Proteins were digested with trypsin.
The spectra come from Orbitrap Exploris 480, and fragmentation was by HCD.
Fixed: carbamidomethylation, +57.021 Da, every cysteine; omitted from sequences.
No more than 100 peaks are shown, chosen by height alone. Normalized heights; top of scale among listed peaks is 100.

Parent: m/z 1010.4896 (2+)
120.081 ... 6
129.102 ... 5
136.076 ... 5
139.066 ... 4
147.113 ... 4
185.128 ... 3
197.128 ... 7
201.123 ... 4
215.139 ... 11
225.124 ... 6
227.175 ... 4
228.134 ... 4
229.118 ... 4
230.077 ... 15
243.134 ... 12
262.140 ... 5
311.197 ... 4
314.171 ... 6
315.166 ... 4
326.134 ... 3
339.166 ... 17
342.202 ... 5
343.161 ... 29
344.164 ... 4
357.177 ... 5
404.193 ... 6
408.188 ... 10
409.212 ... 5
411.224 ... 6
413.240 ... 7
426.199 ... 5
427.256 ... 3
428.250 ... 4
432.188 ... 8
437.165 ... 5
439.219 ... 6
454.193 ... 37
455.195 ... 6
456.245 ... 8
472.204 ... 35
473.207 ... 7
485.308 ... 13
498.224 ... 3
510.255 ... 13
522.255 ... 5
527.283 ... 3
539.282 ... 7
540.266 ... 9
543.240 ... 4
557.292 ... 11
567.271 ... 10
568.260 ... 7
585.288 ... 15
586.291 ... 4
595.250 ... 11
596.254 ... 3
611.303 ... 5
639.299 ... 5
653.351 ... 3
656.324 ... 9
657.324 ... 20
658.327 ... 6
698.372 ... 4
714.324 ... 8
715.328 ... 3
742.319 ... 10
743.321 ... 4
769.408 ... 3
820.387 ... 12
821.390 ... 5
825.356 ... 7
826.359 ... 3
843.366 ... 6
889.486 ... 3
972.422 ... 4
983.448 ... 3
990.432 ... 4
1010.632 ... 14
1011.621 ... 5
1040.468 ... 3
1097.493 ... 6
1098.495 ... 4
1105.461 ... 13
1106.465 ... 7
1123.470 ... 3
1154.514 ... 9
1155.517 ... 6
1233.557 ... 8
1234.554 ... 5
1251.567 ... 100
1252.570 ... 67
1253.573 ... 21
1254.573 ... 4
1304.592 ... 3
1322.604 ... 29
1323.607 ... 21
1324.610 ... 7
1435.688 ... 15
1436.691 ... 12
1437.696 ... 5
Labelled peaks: 120.08 = F immonium | 129.10 = y1-18 | 136.08 = Y immonium | 147.11 = y1 | 185.13 = int LA | 201.12 = int DI-28 | 215.14 = a2 | 225.12 = b2-18 | 227.18 = int IL | 228.13 = int LN | 229.12 = int DI | 230.08 = int ND | 243.13 = b2 | 262.14 = y2 | 339.17 = b3-18 | 342.20 = int DIL | 343.16 = int LND | 344.16 = int LND+i | 357.18 = b3 | 409.21 = y3 | 413.24 = int DILA | 432.19 = int PGGGY | 454.19 = b4-18 | 455.20 = b4-18+i | 456.25 = int LNDI | 472.20 = b4 | 473.21 = b4+i | 510.26 = y4 | 557.29 = a5 | 568.26 = b5-17 | 585.29 = b5 | 586.29 = b5+i | 595.25 = int PGGGYY | 596.25 = int PGGGYY+i | 657.32 = y5 | 658.33 = y5+i | 698.37 = b6 | 769.41 = b7 | 820.39 = y6 | 821.39 = y6+i | 983.45 = y7 | 1040.47 = y8 | 1097.49 = y9 | 1098.50 = y9+i | 1154.51 = y10 | 1155.52 = y10+i | 1233.56 = y11-18 | 1234.55 = y11-18+i | 1251.57 = y11 | 1252.57 = y11+i | 1253.57 = y11+2i | 1254.57 = y11+3i | 1304.59 = y12-18 | 1322.60 = y12 | 1323.61 = y12+i | 1324.61 = y12+2i | 1435.69 = y13 | 1436.69 = y13+i | 1437.70 = y13+2i
Best candidate: ELNDILAPGGGYYFTFDK
ID confidence: near certain, 99%
PTMs: none; Elemental formula: C95H134N20O29; Calculated monoisotopic mass: 2018.9626 Da; Neutral mass: 2018.965 Da; Order not fixed by the main ion series: E1-L2